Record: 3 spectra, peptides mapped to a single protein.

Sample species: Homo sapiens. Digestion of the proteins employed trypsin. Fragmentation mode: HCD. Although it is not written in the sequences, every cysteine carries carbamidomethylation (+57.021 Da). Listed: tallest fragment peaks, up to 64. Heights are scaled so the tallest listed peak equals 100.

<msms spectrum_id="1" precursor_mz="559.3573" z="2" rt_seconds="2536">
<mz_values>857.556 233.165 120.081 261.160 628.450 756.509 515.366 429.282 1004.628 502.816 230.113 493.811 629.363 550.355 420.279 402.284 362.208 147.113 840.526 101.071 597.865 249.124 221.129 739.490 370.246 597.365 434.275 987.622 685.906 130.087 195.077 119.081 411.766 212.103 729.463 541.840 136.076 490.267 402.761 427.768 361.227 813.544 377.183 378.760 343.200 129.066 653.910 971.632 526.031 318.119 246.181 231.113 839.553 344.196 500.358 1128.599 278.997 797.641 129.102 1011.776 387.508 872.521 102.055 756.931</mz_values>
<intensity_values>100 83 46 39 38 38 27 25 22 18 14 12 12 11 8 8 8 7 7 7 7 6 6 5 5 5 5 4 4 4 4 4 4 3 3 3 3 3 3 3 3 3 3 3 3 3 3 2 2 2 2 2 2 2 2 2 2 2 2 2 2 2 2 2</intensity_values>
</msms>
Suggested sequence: LFTQILRVK (0.99)
Matched peaks: {"101.071": "Imm-Q", "120.081": "Imm-F", "129.102": "y1-H2O", "130.087": "y1-NH3", "147.113": "y1", "212.103": "internal TQ-H2O", "221.129": "internal FT-CO", "230.113": "internal TQ", "231.113": "internal FT-H2O", "233.165": "a2", "246.181": "y2", "249.124": "internal FT", "261.160": "b2", "343.200": "internal TQI", "344.196": "b3-H2O", "362.208": "b3", "370.246": "y6-NH3^2", "377.183": "internal FTQ", "378.760": "y6^2", "402.284": "y3", "420.279": "y7-H2O^2", "427.768": "b7-H2O^2", "429.282": "y7^2", "490.267": "b4", "493.811": "y8-H2O^2", "502.816": "y8^2", "515.366": "y4", "550.355": "p-H2O^2", "628.450": "y5", "739.490": "y6-NH3", "756.509": "y6", "839.553": "y7-H2O", "840.526": "y7-NH3", "857.556": "y7", "1004.628": "y8"}

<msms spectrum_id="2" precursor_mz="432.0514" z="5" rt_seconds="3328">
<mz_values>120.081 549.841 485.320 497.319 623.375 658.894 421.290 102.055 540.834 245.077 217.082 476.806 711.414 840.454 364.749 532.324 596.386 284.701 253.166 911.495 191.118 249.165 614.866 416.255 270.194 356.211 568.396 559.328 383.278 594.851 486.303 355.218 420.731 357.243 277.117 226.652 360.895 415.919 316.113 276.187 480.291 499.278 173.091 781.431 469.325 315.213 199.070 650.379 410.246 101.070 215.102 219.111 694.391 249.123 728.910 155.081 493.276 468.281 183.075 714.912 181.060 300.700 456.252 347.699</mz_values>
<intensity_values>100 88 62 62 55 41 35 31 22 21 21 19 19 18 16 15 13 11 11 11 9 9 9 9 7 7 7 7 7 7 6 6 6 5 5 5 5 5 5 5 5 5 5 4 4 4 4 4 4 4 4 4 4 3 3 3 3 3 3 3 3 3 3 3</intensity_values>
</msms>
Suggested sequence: LRLNVDEAFEQLVRAVRK (0.99)
Matched peaks: {"101.070": "Imm-Q", "102.055": "Imm-E", "120.081": "Imm-F", "191.118": "internal AF-CO", "215.102": "internal VD", "217.082": "internal DE-CO", "219.111": "internal AF", "245.077": "internal DE", "249.123": "internal FE-CO", "249.165": "b4^2", "253.166": "b2-NH3", "270.194": "b2", "277.117": "internal FE", "315.213": "y5^2", "316.113": "internal DEA", "347.699": "b6-NH3^2", "356.211": "b6^2", "364.749": "y6^2", "383.278": "b3", "415.919": "y10^3", "420.731": "b7^2", "421.290": "y7^2", "456.252": "b8^2", "469.325": "a4", "476.806": "y8-NH3^2", "480.291": "b4-NH3", "485.320": "y8^2", "497.319": "b4", "540.834": "y9-H2O^2", "549.841": "y9^2", "568.396": "a5", "596.386": "b5", "614.866": "y10-NH3^2", "623.375": "y10^2", "650.379": "y11-NH3^2", "658.894": "y11^2", "694.391": "b6-NH3", "711.414": "b6", "840.454": "b7", "911.495": "b8"}

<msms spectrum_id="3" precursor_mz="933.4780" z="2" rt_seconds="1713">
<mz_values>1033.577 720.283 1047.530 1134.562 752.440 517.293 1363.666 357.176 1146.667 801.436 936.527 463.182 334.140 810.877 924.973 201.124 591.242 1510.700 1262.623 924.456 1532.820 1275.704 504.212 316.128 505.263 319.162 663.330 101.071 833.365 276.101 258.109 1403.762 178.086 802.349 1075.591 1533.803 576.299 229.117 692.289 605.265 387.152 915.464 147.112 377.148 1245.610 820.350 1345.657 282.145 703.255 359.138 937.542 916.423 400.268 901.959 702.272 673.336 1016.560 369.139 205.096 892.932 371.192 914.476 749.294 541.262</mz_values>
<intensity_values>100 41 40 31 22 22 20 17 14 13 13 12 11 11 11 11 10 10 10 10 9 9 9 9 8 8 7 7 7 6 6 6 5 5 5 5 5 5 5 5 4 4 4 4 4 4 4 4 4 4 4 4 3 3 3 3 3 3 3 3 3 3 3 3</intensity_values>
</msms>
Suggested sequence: (+42.01)-YQEQELPPSPPSAPRK (0.99)
Matched peaks: {"101.071": "Imm-Q", "147.112": "y1", "178.086": "a1", "258.109": "internal QE", "282.145": "internal PPS", "316.128": "b2-H2O", "334.140": "b2", "369.139": "internal EQE-H2O", "371.192": "internal QEL", "387.152": "internal EQE", "400.268": "y3", "463.182": "b3", "517.293": "y10^2", "591.242": "b4", "692.289": "a5", "702.272": "b5-H2O", "703.255": "b5-NH3", "720.283": "b5", "752.440": "y7", "833.365": "b6", "936.527": "y9", "1016.560": "y10-NH3", "1033.577": "y10", "1146.667": "y11", "1275.704": "y12", "1403.762": "y13", "1532.820": "y14"}

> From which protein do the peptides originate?
Ras-related protein R-Ras (RRAS, P10301).

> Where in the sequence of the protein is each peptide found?
LFTQILRVK (122-130), LRLNVDEAFEQLVRAVRK (175-192), YQEQELPPSPPSAPRK (193-208).

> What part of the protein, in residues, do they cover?
Coverage = 43/218 residues = 20%.